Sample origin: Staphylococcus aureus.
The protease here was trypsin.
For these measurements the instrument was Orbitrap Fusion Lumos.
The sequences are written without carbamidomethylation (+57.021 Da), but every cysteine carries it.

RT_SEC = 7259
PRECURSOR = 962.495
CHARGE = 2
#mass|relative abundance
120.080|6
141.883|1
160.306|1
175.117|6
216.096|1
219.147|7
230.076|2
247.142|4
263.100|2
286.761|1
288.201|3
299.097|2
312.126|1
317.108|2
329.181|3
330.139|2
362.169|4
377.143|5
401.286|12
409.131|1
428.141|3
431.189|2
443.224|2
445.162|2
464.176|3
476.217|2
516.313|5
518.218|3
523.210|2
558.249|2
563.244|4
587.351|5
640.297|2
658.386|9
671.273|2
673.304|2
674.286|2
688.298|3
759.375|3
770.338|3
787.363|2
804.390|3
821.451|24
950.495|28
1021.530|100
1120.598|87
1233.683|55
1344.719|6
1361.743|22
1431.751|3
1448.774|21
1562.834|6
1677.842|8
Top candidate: VFDNSQLVAEYAADIIR (prob. 99%)
Modified residues: none | Molecular formula: C86H134N22O28 | Calculated mass: 1922.9738 Da | Explained intensity: 93% | Precursor neutral mass: 1922.975 Da
What each peak is:
120.080 imm. F
175.117 y1
216.096 int. SQ
219.147 a2
230.076 int. DN
247.142 b2
263.100 int. FD
288.201 y2
299.097 int. DNS-H2O
317.108 int. DNS
329.181 int. SQL
330.139 int. NSQ
362.169 b3
377.143 int. FDN
401.286 y3
443.224 int. NSQL
464.176 int. FDNS
476.217 b4
516.313 y4
563.244 b5
587.351 y5
658.386 y6
674.286 b6-NH3
787.363 b7-NH3
804.390 b7
821.451 y7
950.495 y8
1021.530 y9
1120.598 y10
1233.683 y11
1344.719 y12-NH3
1361.743 y12
1431.751 y13-NH3
1448.774 y13
1562.834 y14
1677.842 y15